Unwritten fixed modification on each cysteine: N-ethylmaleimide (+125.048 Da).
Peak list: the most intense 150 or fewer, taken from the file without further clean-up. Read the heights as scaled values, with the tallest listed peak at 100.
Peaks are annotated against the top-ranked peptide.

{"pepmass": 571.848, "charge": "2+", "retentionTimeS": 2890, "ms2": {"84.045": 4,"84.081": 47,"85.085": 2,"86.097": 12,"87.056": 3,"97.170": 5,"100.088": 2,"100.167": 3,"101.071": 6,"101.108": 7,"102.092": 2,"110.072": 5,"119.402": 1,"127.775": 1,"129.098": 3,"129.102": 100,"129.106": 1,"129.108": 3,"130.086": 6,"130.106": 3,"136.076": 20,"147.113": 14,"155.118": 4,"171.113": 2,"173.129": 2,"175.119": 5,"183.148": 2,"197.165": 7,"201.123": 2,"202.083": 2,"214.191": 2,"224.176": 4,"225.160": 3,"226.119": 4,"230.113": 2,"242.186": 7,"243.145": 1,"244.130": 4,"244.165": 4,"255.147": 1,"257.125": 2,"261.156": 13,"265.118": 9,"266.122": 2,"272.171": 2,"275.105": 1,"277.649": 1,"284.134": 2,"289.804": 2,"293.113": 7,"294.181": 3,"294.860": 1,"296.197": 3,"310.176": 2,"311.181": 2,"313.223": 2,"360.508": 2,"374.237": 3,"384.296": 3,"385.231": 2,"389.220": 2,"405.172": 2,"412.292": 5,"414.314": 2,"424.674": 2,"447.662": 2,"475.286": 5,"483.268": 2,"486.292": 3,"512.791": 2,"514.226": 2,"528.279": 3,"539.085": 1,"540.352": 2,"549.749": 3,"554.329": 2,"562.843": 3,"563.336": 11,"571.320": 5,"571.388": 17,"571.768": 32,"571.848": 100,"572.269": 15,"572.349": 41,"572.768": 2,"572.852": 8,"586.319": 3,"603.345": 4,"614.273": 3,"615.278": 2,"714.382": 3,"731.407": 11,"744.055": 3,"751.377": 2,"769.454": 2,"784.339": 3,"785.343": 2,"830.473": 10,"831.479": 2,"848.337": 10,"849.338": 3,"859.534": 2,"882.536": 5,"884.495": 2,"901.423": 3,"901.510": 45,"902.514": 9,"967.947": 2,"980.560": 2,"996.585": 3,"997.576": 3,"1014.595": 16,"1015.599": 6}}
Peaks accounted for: 147.113 y1, 261.156 y2, 374.237 y3, 475.286 y4, 603.345 y5, 731.407 y6, 830.473 y7, 901.510 y8, 1014.595 y9, 242.186 b2, 313.223 b3, 412.292 b4, 540.352 b5, 769.454 b7, 385.231 b7++, 882.536 b8, 996.585 b9, 129.102 y1-H2O, 130.086 y1-NH3, 243.145 y2-H2O, 244.130 y2-NH3, 586.319 y5-NH3, 714.382 y6-NH3, 997.576 y9-NH3, 224.176 b2-H2O, 225.160 b2-NH3, 296.197 b3-NH3, 101.108 a1, 214.191 a2, 384.296 a4, 562.843 precursor-H2O++, 563.336 precursor-NH3++, 571.848 precursor++, 84.045 immonium Q-NH3, 84.081 immonium K-NH3, 86.097 immonium L/I, 87.056 immonium N, 101.071 immonium Q, 85.085 immonium K-NH3 isotope, 572.349 precursor++ isotope, 572.852 precursor++ 2nd isotope, 831.479 y7 isotope, 902.514 y8 isotope, 1015.599 y9 isotope
Likeliest peptide: KIAVQQTLNK
Probability correct: 99%
Modifications: none
Theoretical neutral mass: 1141.6819 Da
Bonds covered: 9 of 9

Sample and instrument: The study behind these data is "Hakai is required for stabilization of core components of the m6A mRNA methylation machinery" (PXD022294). The sample derives from Drosophila melanogaster. Conditions of this sample: strain: S2R+; material: cells; genotype: control knockdown (lacZ dsRNA). Proteolytic enzyme: trypsin. Precursors were fragmented using HCD; instrument: Q Exactive Plus.